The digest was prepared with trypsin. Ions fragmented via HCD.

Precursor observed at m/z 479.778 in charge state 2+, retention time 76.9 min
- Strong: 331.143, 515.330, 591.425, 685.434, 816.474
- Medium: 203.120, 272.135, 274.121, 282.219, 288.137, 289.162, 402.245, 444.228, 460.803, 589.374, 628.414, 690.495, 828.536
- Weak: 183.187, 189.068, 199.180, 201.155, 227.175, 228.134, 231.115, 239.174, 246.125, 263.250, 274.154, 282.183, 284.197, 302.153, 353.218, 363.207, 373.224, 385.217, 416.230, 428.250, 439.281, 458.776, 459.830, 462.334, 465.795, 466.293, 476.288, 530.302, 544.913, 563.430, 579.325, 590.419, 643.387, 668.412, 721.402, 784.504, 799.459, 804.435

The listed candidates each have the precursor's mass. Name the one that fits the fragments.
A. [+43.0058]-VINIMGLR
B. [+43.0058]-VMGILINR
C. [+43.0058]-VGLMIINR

B; [+43.0058]-VMGILINR.

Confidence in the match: 99%
Annotated peaks: [(189.068, "MG internal"), (199.180, "IL-CO internal"), (227.175, "IL internal"), (228.134, "IN internal"), (246.125, "a2"), (272.135, "y2-NH3"), (274.121, "b2"), (284.197, "GIL internal"), (289.162, "y2"), (302.153, "MGI internal"), (331.143, "b3"), (385.217, "y3-NH3"), (402.245, "y3"), (416.230, "a4"), (444.228, "b4"), (515.330, "y4"), (628.414, "y5"), (668.412, "y6-NH3"), (685.434, "y6"), (816.474, "y7")]